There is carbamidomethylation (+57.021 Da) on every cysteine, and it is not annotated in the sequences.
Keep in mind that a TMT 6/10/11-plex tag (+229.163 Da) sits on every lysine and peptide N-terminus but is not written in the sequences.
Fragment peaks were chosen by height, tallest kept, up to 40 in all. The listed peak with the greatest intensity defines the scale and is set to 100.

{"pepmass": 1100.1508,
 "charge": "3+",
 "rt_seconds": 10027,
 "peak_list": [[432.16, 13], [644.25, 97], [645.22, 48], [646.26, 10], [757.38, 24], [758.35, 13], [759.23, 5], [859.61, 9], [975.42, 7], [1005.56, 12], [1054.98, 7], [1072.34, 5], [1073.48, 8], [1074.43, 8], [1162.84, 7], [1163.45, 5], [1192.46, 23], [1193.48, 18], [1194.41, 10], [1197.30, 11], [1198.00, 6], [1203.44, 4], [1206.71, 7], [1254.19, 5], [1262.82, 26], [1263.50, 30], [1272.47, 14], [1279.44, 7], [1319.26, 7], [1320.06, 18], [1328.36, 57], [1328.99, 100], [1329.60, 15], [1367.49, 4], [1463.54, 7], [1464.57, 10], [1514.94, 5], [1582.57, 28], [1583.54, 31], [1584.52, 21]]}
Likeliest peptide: ENCCNWVSSSEPLDTSVESMLPDCPR 90%
Mods: only the fixed ones | Elemental formula: C132[13C]4H213N36[15N]O50S4 | Calculated monoisotopic mass: 3297.4249 Da | Error: +1.7 ppm | Share of listed intensity explained: 53% | Backbone bonds with an ion: 8 of 25 | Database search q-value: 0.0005 | Taxon: Homo sapiens | Measured neutral mass: 3297.431 Da | Order not shown by the fragments: E1-V7, S9-E11, P12-S16, V17-E18, S19-M20, P22-D23, C24-R26
Matched peaks: 432.16: y3 | 644.25: y5 | 757.38: y6 | 975.42: y8 | 1203.44: y10 | 1192.46: b7 | 1279.44: b8 | 1582.57: b11 | 1328.36: b21++ | 1272.47: y11-H2O | 1319.26: b21-H2O++ | 1367.49: b22-H2O++ | 645.22: y5 iso1 | 758.35: y6 iso1 | 1193.48: b7 iso1 | 1583.54: b11 iso1

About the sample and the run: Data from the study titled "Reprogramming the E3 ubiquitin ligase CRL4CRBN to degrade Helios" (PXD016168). Species of origin: Homo sapiens. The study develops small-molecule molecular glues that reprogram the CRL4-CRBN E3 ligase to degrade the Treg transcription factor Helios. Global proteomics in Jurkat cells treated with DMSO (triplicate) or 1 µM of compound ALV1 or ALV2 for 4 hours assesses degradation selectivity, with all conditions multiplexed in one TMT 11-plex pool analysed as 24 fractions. Sample details: run type: fraction series; strain: Jurkat; material: cells; health: T-cell acute lymphoblastic leukemia cell line; time: 4 hours; tmt channels: vehicle (DMSO) x3, ALV1 1 µM, ALV2 1 µM; fraction: 1. The protein sample was treated with trypsin for digestion. Spectra were recorded on Orbitrap Fusion Lumos using CID fragmentation. Fragment masses are of low resolution, good to about 0.5 m/z.